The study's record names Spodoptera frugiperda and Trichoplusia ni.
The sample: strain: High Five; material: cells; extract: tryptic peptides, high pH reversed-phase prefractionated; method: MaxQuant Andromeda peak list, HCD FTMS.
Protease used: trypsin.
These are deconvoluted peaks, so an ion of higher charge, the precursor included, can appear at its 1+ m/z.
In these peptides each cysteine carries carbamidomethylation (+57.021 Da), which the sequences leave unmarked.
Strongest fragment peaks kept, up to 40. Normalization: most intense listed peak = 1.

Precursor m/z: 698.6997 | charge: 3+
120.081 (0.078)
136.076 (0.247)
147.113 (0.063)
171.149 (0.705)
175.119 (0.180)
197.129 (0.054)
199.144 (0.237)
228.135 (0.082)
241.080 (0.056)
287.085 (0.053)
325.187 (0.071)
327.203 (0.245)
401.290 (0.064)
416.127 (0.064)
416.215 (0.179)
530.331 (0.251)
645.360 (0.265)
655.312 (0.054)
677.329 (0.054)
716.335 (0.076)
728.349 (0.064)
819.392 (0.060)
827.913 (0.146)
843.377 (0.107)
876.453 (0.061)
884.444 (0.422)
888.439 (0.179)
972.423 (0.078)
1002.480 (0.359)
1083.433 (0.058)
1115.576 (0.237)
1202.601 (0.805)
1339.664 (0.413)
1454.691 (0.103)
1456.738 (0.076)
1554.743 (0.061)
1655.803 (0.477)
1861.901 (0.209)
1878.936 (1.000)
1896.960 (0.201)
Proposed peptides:
#1 VVQLTVDHSLNNEDELLR (prob. 99%)
Modified residues: none; Chemical formula: C89H148N26O32; Bonds covered: 13 of 17; Stretches of unproven order: T5-V6, N12-E13
Assigned peaks: 171.149 -> a2, 175.119 -> y1, 199.144 -> b2, 228.135 -> int(VQ), 327.203 -> b3, 401.290 -> y3, 530.331 -> y4, 645.360 -> y5, 819.392 -> y14-NH3 2+, 827.913 -> y14 2+, 884.444 -> y15 2+, 888.439 -> y7, 1002.480 -> y8, 1115.576 -> y9, 1202.601 -> y10, 1339.664 -> y11, 1454.691 -> y12, 1878.936 -> y16-NH3